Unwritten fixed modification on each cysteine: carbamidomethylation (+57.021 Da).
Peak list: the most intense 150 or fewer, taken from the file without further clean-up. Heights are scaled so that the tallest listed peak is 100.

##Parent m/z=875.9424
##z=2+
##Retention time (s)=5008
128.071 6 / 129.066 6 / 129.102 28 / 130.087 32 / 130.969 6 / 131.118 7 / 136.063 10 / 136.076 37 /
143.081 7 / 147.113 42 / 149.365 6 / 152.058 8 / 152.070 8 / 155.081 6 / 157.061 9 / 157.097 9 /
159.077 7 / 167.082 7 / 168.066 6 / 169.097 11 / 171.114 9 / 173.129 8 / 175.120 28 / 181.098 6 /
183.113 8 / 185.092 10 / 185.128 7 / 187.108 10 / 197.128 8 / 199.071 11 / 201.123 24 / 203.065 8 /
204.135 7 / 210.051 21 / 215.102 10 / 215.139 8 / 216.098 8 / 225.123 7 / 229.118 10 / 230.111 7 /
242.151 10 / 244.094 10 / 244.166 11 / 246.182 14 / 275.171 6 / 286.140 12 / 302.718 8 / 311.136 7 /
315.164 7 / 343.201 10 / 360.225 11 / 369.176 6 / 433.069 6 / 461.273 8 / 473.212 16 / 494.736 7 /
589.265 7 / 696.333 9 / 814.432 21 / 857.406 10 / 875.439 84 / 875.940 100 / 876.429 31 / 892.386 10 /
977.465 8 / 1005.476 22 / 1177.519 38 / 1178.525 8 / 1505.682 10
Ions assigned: y1 at 147.113, y2 at 246.182, y3 at 360.225, y4 at 461.273, b4 at 473.212, b7 at 892.386, b8 at 1005.476, b10 at 1177.519, b10 2+ at 589.265, b12 2+ at 696.333, y1-H2O at 129.102, y1-NH3 at 130.087, y3-NH3 at 343.201, p 2+ at 875.940, int LGD at 286.140, int TNV at 315.164, immonium Y at 136.076, b10 13C at 1178.525
What it could be:
#1 SRNDQQYLGDLTNVK | 0.99
PTMs: none | Bond coverage: 8 of 14 | From protein: CDC50 family protein chat-1 (chat-1, H2L0H3) | Position in protein: 125-139 | Protein's organism: Caenorhabditis elegans | Precursor neutral mass: 1749.870 Da | Order not fixed by the main ion series: S1-D4, Q5-Y7, G9-D10

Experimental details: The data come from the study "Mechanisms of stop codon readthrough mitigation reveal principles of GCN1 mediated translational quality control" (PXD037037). The study's record names Caenorhabditis elegans and Homo sapiens. The enzyme used for digestion was trypsin. Spectra from Q Exactive HF, fragmentation method HCD.